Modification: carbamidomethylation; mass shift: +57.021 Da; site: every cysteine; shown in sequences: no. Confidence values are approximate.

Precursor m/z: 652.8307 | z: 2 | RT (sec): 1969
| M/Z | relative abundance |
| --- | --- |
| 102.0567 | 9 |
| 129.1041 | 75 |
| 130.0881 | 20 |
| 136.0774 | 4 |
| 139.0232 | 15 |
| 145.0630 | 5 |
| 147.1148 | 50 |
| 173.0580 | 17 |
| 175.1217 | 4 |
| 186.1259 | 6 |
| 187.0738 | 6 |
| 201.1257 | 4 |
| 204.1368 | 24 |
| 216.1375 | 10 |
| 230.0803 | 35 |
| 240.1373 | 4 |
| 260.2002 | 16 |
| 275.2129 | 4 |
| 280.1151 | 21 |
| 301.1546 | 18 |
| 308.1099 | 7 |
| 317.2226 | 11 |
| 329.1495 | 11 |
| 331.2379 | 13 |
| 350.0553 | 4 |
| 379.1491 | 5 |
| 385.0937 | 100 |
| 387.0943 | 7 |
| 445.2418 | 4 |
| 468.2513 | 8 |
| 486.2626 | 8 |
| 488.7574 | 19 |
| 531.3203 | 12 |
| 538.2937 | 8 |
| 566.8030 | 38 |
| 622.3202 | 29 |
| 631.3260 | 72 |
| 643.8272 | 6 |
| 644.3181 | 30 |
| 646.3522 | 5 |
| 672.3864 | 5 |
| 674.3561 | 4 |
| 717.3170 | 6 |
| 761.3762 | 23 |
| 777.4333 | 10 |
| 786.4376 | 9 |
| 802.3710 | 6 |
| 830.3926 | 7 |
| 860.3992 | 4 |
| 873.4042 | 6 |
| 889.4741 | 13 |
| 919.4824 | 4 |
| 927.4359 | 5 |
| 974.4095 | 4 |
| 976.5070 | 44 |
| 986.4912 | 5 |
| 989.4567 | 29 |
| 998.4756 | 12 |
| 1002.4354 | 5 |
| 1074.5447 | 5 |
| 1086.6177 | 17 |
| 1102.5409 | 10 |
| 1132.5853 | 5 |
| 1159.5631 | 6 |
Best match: [Carbamyl]-EGVSKDDAEALK, 90%
Mods: carbamylation on the N-terminus
Elemental formula: C53H89N15O23
Theoretical neutral mass: 1303.6256 Da
Error: +16.3 ppm
Taxon: Carnobacterium maltaromaticum
Neutral mass: 1303.647 Da
Residues the ladder does not order: A8-E9
Peak assignments: {"y_1-H2O": 129.1041, "y_1": 147.1148, "y_9": 976.5070, "y_11(2+)": 566.8030, "b_2": 230.0803, "precursor-NH3(2+)": 644.3181, "y_7": 761.3762, "y_1-NH3": 130.0881, "y_9(2+)": 488.7574, "a_3": 301.1546, "b_1": 173.0580, "y_2": 260.2002, "y_3": 331.2379, "y_8": 889.4741, "y_5": 531.3203, "b_3": 329.1495, "SK internal": 216.1375, "imm(E)": 102.0567, "y_10(2+)": 538.2937, "DA internal": 187.0738, "precursor-H2O(2+)": 643.8272, "a_1": 145.0630, "y_6": 646.3522, "y_8(2+)": 445.2418, "b_9": 974.4095}

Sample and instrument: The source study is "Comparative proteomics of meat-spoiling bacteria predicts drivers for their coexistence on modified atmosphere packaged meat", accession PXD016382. Experimental condition: material: bacterial cells; medium: meat simulation medium; time: exponential growth phase. The proteins had been digested by trypsin. Fragmentation by HCD; spectra measured on Q Exactive HF-X.